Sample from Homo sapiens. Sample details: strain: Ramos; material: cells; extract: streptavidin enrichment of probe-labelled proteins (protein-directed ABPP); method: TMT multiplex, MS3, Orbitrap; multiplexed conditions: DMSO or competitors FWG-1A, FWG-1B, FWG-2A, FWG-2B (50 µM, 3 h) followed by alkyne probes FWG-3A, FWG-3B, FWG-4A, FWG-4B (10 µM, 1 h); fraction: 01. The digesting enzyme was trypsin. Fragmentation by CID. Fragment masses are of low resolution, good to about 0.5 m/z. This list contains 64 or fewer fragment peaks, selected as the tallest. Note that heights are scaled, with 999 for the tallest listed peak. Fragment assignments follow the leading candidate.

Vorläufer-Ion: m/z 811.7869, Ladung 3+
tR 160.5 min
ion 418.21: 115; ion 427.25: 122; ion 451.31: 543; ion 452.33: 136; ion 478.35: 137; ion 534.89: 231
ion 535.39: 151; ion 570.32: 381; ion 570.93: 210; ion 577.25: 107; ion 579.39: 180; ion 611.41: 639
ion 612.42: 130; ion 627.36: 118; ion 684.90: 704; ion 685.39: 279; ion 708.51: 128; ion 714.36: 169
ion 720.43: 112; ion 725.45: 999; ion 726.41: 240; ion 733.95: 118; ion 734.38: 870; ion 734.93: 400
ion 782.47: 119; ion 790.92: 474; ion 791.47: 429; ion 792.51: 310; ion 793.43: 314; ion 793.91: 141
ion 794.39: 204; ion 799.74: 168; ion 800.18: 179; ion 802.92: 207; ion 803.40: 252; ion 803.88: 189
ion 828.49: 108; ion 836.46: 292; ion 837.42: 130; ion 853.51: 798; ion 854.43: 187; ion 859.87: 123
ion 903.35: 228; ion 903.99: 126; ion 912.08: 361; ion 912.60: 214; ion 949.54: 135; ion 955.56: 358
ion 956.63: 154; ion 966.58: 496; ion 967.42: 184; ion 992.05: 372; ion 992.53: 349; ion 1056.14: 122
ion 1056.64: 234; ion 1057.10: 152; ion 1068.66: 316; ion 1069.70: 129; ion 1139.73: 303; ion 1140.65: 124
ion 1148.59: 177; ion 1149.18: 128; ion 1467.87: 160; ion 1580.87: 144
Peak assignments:
y4^2+ 427.25
y1 451.31
y1 iso1 452.33
b5^2+ 478.35
b6^2+ 534.89
b7^2+ 570.32
y2 611.41
y2 iso1 612.42
b8^2+ or b3-18 627.36
b9^2+ 684.90
y3 725.45
y3 iso1 726.41
b10^2+ 734.38
b11^2+ 790.92
y4-17 836.46
y4-17 iso1 837.42
y4 853.51
y4 iso1 854.43
b13^2+ 912.08
y5-17 949.54
b5 955.56
b5 iso1 956.63
y5 966.58
y5 iso1 967.42
b14^2+ 992.05
b6 1068.66
b6 iso1 1069.70
b7 1139.73
b7 iso1 1140.65
b10 1467.87
b11 1580.87
Likeliest peptide: (+304.21)-LNLFYLANDVIQNC(+57.02)K(+304.21) [near certain]
Intensity explained: 62%; Bond coverage: 9 of 14; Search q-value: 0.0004; Protein match: Regulation of nuclear pre-mRNA domain-containing protein 2 (RPRD2, Q5VT52); Species: Homo sapiens; Residues the ladder does not order: L1-Y5, N8-D9